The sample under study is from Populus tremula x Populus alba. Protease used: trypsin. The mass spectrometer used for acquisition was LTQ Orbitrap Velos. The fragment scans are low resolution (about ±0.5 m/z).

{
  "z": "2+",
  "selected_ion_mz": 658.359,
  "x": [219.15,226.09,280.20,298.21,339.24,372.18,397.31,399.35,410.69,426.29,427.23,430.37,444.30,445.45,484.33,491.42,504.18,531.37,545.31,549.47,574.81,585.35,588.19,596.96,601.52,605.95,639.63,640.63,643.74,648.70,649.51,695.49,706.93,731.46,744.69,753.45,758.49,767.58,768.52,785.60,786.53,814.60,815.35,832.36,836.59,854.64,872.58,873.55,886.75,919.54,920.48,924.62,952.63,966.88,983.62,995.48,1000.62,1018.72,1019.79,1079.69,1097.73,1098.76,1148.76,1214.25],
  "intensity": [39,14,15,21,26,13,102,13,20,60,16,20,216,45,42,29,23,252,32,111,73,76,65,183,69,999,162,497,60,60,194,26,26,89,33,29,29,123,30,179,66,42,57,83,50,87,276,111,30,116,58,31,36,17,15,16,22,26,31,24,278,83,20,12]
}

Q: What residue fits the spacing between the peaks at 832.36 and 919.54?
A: Gap of 87.18 observed, consistent with residue mass 87.03 for serine (S).

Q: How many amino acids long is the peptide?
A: Number of residues: 13.

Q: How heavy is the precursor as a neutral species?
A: 1314.703 Da, where the mass equals 2 times (m/z − 1.00728).

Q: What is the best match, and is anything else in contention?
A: SPIVSTSLSPQLS
Assignment confidence: 99%

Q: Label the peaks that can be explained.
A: 219.15 -> y2 +LS, 444.30 -> y4 +PQ, 531.37 -> y5 +S, 731.46 -> y7 +SL, 832.36 -> y8 +T, 919.54 -> y9 +S, 1018.72 -> y10 +V, 298.21 -> b3 +SPI, 397.31 -> b4 +V, 484.33 -> b5 +S, 585.35 -> b6 +T, 785.60 -> b8 +SL, 872.58 -> b9 +S, 1097.73 -> b11 +PQ, 426.29 -> y4-H2O, 814.60 -> y8-H2O, 1000.62 -> y10-H2O, 280.20 -> b3-H2O, 767.58 -> b8-H2O, 854.64 -> b9-H2O, 1079.69 -> b11-H2O, 649.51 -> p-H2O²⁺, 445.45 -> y4 13C, 786.53 -> b8 13C, 873.55 -> b9 13C, 920.48 -> y9 13C, 1098.76 -> b11 13C